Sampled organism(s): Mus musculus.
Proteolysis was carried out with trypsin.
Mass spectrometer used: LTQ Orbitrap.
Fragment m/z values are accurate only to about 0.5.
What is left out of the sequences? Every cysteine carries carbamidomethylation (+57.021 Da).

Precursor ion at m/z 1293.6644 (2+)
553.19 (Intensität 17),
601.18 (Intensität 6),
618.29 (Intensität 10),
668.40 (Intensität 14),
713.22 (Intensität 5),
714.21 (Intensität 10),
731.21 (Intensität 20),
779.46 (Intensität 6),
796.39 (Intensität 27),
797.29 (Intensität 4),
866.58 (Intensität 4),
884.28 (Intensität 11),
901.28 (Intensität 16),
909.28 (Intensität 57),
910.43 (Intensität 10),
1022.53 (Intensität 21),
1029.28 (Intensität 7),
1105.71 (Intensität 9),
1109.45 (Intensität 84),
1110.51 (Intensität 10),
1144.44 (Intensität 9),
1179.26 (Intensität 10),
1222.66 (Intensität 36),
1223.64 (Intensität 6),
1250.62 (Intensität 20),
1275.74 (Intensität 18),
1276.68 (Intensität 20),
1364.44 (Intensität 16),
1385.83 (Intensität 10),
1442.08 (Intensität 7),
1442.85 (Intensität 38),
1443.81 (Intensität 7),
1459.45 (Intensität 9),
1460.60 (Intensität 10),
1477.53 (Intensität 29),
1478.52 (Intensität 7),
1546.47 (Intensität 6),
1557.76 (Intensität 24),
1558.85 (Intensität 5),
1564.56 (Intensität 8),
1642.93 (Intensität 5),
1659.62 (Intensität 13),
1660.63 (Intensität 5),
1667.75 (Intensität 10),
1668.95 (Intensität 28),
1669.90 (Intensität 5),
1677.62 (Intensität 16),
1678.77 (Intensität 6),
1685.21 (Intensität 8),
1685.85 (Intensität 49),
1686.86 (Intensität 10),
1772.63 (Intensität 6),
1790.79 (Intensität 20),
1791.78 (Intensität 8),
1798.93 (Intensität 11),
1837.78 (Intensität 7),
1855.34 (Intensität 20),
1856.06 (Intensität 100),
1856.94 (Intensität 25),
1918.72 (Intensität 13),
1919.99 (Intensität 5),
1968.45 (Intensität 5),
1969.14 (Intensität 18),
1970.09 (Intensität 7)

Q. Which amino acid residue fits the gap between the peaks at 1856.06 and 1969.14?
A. A difference of 113.08 is observed; it matches leucine or isoleucine (L/I), residue mass 113.08.

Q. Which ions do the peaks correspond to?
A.
553.19,y5
601.18,b5-NH3
618.29,b5
668.40,y6
713.22,b6-H2O
714.21,b6-NH3
731.21,b6
796.39,y7
797.29,y7+i
884.28,b8-NH3
901.28,b8
909.28,y8
910.43,y8+i
1022.53,y9
1029.28,b9
1105.71,y20^2
1109.45,y10
1110.51,y10+i
1144.44,b10
1179.26,y21^2
1222.66,y11
1223.64,y11+i
1364.44,b12
1385.83,y12
1442.85,y13
1443.81,y13+i
1460.60,b13-NH3
1477.53,b13
1478.52,b13+i
1546.47,b14-H2O
1557.76,y14
1558.85,y14+i
1564.56,b14
1659.62,b15-H2O
1667.75,y15-H2O
1677.62,b15
1678.77,b15+i
1685.85,y15
1686.86,y15+i
1772.63,b16-H2O
1790.79,b16
1791.78,b16+i
1798.93,y16
1837.78,y17-H2O
1856.06,y17
1856.94,y17+i
1918.72,b17
1969.14,y18
1970.09,y18+i

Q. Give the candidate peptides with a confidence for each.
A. NDFQLIGIQDGYLSLLQDSGEVR[Label:13C(6)] (99%)

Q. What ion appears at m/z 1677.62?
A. Ion: b15. m/z: 1677.62. Corresponds to the first 15 residues (NDFQLIGIQDGYLSL), charge 1+.

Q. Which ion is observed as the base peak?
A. At m/z 1856.06: y17, corresponding to the last 17 residues (GIQDGYLSLLQDSGEVR), charge 1+.

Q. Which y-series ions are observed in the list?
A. y5, y6, y7, y8, y9, y10, y11, y12, y13, y14, y15, y16, y17, y18, y20 and y21.

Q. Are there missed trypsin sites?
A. Zero missed sites.